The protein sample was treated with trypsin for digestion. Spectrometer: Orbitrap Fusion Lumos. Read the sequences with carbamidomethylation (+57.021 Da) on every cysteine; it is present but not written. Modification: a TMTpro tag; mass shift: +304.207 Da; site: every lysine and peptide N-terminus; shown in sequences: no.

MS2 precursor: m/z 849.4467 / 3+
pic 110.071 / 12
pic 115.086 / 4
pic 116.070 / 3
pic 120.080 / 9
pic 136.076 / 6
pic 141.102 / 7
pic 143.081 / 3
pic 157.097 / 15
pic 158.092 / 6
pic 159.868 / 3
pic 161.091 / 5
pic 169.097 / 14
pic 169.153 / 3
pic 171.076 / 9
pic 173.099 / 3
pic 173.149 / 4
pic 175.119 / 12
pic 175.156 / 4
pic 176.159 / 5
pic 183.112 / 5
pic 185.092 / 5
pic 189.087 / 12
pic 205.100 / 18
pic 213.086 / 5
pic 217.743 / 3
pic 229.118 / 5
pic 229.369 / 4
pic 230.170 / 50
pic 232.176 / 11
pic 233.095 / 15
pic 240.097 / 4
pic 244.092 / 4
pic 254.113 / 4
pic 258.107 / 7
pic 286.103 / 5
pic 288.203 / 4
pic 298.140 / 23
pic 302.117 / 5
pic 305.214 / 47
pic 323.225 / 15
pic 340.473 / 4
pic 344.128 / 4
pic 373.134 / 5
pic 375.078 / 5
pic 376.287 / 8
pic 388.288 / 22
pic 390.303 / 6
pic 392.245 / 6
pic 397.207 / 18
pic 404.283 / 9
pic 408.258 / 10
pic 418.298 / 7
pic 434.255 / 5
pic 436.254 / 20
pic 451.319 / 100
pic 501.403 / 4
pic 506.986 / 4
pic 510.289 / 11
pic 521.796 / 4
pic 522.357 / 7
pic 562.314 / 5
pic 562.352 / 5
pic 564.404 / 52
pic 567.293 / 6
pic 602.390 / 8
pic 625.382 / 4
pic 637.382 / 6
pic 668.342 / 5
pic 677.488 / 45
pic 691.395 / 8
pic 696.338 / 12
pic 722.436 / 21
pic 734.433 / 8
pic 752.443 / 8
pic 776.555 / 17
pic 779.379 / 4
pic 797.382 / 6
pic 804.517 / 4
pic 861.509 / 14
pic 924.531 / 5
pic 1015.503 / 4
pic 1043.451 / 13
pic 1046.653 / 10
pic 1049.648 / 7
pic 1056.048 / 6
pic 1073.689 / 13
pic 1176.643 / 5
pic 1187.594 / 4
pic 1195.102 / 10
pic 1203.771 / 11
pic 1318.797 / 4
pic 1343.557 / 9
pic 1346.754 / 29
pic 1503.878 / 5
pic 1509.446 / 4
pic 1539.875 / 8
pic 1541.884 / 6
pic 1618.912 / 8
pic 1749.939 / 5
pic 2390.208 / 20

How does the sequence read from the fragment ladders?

For precursor m/z 849.4467 and charge 3+: neutral mass 2545.318 Da.

y ions read from the C-terminal end; the starting point is water plus a proton (19.018):
y1 451.319: +432.301 = K(+304.21)
y3 625.382: +174.063 = tentatively S + S
y4 722.436: +97.054 = P
y(n) 1203.771: +481.335 = a gap that this step does not resolve
y(n) 1318.797: +115.026 = D
y(n) 1503.878: +185.081 = a gap, perhaps A + N, or G + Q
y(n) 1618.912: +115.034 = D
y(n) 1749.939: +131.027 = M
Difference between MH+ and the last y ion: 796.39 = a gap that this step does not resolve

Reading from the N-terminal end, the b series starts at a proton (1.007):
b1 436.254: +435.247 = M with the terminal +304.21
b2 567.293: +131.039 = M
b3 696.338: +129.045 = E
b4 797.382: +101.044 = T
b6 1043.451: +246.069 = a gap, perhaps D + M
b(n) 1343.557: +300.106 = a gap, perhaps H + Y, or N + W

From these steps alone: MMETMD[185.081]D[481.335]P[174.063]K.

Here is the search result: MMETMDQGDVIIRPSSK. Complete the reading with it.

The gap of 185.081 is QG, calculated 185.080.
The gap of 481.335 is VIIR, calculated 481.338.
The gap of 174.063 is SS, calculated 174.064.
Peptide mass: 2545.320 Da (calculated).

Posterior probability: 99%
Fragment matches:
- y1, 451.319
- y3, 625.382
- y4, 722.436
- y8, 1203.771
- y8++, 602.390
- y9, 1318.797
- y11, 1503.878
- y11++, 752.443
- y12, 1618.912
- y13, 1749.939
- y16++, 1056.048
- b1, 436.254
- b2, 567.293
- b3, 696.338
- b4, 797.382
- b6, 1043.451
- b9, 1343.557
- y5-NH3, 861.509
- b4-H2O, 779.379
- a1, 408.258
- a3, 668.342
- cleaved tag, 305.214